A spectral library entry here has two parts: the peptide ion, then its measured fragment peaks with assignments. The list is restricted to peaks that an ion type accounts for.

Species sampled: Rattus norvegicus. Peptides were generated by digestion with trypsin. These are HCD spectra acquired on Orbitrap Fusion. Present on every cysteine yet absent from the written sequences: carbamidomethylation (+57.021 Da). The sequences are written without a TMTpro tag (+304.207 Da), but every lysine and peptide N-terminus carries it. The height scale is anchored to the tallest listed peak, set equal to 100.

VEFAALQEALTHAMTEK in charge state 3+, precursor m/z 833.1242
120.081 <25> immonium F
209.103 <23> internal HA
242.150 <21> internal LQ
258.108 <26> internal QE
305.214 <62> cleaved tag
310.150 <9> internal THA
329.145 <14> internal QEA
376.288 <21> a1
404.283 <33> b1
451.320 <93> y1
510.777 <31> y6(2+)
533.325 <21> b2
561.299 <10> y7(2+)
580.362 <34> y2
652.400 <10> a3
653.359 <12> y9(2+)
680.394 <28> b3
681.409 <41> y3
751.431 <50> b4
812.450 <57> y4
822.468 <100> b5
883.487 <53> y5
935.552 <53> b6
1020.545 <33> y6
1063.610 <15> b7
1121.592 <19> y7
1192.652 <11> b8
1263.692 <16> b9
1459.805 <11> b11-H2O
Confidence: very high

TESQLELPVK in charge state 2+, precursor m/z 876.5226
197.128 <3> internal PV
243.134 <3> internal LE
305.214 <28> cleaved tag
406.262 <16> b1
451.320 <67> y1
458.225 <3> internal ESQL
507.310 <4> a2
535.304 <19> b2
550.389 <4> y2
622.336 <14> b3
647.440 <100> y3
722.399 <7> a4
732.384 <8> b4-H2O
750.395 <29> b4
760.525 <22> y4
835.483 <4> a5
863.479 <28> b5
868.015 <4> precursor-NH3(2+)
889.566 <6> y5
964.527 <7> a6
974.512 <3> b6-H2O
992.521 <77> b6
1002.649 <5> y6
1077.609 <6> a7
1105.604 <46> b7
1202.653 <3> b8
1217.742 <3> y8
Confidence: very high

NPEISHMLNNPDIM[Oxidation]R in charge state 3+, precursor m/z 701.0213
175.119 <23> y1
197.103 <19> internal SH-CO
199.108 <8> internal PE-CO
213.087 <8> internal PD
225.098 <15> internal SH
227.103 <13> internal PE
258.156 <8> y2-CH4SO
269.107 <10> internal HM
305.214 <26> cleaved tag
356.139 <9> internal SHM
371.240 <46> y3-CH4SO
391.263 <6> a1
419.257 <100> b1
435.239 <12> y3
482.762 <38> b6-H2O(2+)
491.768 <37> b6(2+)
557.288 <21> b7(2+)
583.320 <29> y5-CH4SO
613.830 <7> b8(2+)
617.358 <9> a3
645.353 <81> b3
647.318 <9> y5
670.852 <8> b9(2+)
679.689 <6> precursor-CH4SO(3+)
697.363 <12> y6-CH4SO
727.873 <5> b10(2+)
730.442 <8> a4
758.437 <35> b4
811.406 <38> y7-CH4SO
827.458 <31> b5-H2O
845.469 <62> b5
875.405 <8> y7
924.490 <50> y8-CH4SO
988.488 <11> y8
1055.531 <42> y9-CH4SO
1119.529 <6> y9
1192.589 <11> y10-CH4SO
1279.622 <12> y11-CH4SO
Confidence: very high

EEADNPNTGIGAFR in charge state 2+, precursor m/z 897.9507
175.119 <21> y1
305.161 <10> y2-NH3
305.214 <26> cleaved tag
313.150 <8> internal PNT
406.262 <14> a1
434.257 <36> b1
563.299 <17> b2
620.351 <16> y6
634.336 <8> b3
721.397 <8> y7
749.363 <32> b4
818.413 <7> y8-NH3
863.407 <18> b5
888.944 <9> precursor-H2O(2+)
932.494 <24> y9
1029.510 <12> y10-NH3
1046.536 <100> y10
1161.560 <10> y11
1361.641 <17> y13
Confidence: very high